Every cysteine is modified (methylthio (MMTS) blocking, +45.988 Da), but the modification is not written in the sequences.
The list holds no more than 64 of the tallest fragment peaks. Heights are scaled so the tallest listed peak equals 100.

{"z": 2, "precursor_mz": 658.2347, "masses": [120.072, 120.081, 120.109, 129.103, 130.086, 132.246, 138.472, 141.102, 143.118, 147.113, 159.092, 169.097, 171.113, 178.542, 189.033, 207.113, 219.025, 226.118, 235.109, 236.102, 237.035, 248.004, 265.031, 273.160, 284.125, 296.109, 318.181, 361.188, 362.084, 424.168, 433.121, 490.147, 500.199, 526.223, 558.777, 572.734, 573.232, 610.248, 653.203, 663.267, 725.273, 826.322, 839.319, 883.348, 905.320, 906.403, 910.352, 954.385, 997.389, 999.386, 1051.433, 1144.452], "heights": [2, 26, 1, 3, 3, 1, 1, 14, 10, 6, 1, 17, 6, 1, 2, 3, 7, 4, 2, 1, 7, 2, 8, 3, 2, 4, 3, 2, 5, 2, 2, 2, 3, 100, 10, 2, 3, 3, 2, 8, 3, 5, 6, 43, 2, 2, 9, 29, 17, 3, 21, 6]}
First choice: CDPAGYYCGFK, 99%
Formula: C57H78N12O16S4
Precursor mass error: +0.5 ppm
Matched intensity: 72%
Bond coverage: 7 of 10
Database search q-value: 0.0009
Protein: Proteasome subunit alpha type-6 (PSMA6, P60900)
Organism: Homo sapiens
Stretches of unproven order: C1-D2, C8-F10
Labelled peaks: y1 (147.113), y4 (500.199), y5 (663.267), y6 (826.322), y7 (883.348), y8 (954.385), y9 (1051.433), y9(2+) (526.223), b2 (265.031), b3 (362.084), b4 (433.121), b5 (490.147), b6 (653.203), y1-H2O (129.103), y1-NH3 (130.086), a2 (237.035), int(PA-CO) (141.102), int(PA) (169.097), int(PAG) (226.118), int(DPA) (284.125), immonium F (120.081)

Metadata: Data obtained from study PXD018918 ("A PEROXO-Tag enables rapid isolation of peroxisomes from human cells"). The sample analysed here came from Homo sapiens. The study introduces a peroxisome-targeted 3XHA epitope tag (PEROXO-Tag) and an anti-HA immunoprecipitation workflow for rapid isolation of peroxisomes from HEK293T cells, characterised by proteomics. Sample details: strain: HEK293T; material: whole-cell lysate; extract: none (whole-cell digest); pool: Control-PEROXO and HA-PEROXO cells combined, high pH fractionated. The proteins had been digested by trypsin. Analysis was carried out on Q Exactive HF-X.